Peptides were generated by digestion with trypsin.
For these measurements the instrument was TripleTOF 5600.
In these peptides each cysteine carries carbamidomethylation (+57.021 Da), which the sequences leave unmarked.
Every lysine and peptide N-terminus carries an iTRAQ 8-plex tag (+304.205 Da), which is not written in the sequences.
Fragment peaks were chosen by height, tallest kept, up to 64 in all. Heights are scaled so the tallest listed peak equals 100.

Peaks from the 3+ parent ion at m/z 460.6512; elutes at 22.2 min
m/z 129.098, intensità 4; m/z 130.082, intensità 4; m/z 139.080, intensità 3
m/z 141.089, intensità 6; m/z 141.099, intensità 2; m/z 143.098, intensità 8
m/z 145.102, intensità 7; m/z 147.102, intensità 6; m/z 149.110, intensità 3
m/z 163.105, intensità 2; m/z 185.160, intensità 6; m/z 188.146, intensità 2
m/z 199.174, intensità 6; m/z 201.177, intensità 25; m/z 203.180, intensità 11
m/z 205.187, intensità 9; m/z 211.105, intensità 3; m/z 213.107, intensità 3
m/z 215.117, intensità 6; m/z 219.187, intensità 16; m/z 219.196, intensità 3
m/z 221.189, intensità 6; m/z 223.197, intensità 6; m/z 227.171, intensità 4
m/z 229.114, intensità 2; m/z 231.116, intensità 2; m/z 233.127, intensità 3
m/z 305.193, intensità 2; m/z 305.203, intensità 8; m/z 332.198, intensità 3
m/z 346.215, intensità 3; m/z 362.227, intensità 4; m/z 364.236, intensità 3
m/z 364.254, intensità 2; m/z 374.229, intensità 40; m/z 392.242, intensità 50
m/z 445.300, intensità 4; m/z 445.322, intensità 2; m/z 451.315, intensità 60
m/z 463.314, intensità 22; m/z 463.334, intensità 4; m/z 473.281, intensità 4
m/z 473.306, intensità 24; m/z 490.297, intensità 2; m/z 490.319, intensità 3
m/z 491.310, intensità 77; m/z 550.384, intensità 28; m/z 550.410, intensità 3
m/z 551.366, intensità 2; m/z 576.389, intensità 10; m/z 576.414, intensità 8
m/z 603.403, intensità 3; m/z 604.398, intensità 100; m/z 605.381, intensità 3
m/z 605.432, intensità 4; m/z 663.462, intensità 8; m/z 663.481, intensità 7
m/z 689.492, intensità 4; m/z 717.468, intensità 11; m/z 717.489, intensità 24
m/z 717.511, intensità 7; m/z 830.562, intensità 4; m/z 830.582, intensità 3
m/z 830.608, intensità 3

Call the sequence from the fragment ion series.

The 3+ precursor ion, m/z 460.6512, has neutral mass 1378.932 Da.

Starting from water plus a proton (19.018), the y series reads from the C-terminus:
y1 451.315: +432.297 = K(+304.21)
y2 550.384: +99.069 = V
y3 663.462: +113.078 = L/I
Intact peptide (MH+) less the final y ion: 716.48 = a gap, not read here

From the N-terminus, the b series, with one proton (1.007) as its origin:
b1 392.242: +391.235 = S with the terminal +304.21
b2 491.310: +99.068 = V
b3 604.398: +113.088 = L/I
b4 717.489: +113.091 = L/I
b5 830.562: +113.073 = L/I
Whole peptide (MH+, less water) minus the last b ion: 531.37 = a mass that would fit K(+304.21) + V

The peptide that matches is SVIILVK, with a calculated mass of 1378.937 Da. The ladders do not distinguish L from I.

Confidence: highly likely, 95%
Peak annotations: [(451.315, "y(1)"), (550.384, "y(2)"), (663.462, "y(3)"), (445.322, "y(5)²⁺"), (392.242, "b(1)"), (491.310, "b(2)"), (604.398, "b(3)"), (717.489, "b(4)"), (830.562, "b(5)"), (473.306, "b(2)-H2O"), (364.254, "a(1)"), (463.314, "a(2)")]